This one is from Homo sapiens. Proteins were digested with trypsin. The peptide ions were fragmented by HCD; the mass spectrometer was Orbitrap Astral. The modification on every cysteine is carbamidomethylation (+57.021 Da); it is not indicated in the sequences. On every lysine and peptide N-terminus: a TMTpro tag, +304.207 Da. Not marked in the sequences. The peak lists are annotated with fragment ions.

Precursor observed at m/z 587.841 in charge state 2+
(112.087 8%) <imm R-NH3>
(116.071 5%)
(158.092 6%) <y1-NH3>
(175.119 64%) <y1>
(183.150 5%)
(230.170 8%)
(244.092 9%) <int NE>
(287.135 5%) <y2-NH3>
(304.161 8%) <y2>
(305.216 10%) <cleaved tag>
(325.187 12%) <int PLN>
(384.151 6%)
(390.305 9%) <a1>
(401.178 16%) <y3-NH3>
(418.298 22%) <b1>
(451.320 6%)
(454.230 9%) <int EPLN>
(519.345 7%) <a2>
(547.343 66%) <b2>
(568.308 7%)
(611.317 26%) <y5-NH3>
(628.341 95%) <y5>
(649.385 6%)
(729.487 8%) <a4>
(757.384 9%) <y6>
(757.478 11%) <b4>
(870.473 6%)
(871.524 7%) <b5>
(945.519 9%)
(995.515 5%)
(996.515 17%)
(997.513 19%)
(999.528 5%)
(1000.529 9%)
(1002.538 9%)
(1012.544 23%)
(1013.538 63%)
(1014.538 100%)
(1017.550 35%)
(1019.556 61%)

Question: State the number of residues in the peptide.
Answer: Length: 7 residues.

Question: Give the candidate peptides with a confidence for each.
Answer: LEPLNER (confident, 98%)

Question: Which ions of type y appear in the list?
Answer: y1, y2, y5 and y6.

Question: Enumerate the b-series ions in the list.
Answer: b1, b2, b4 and b5.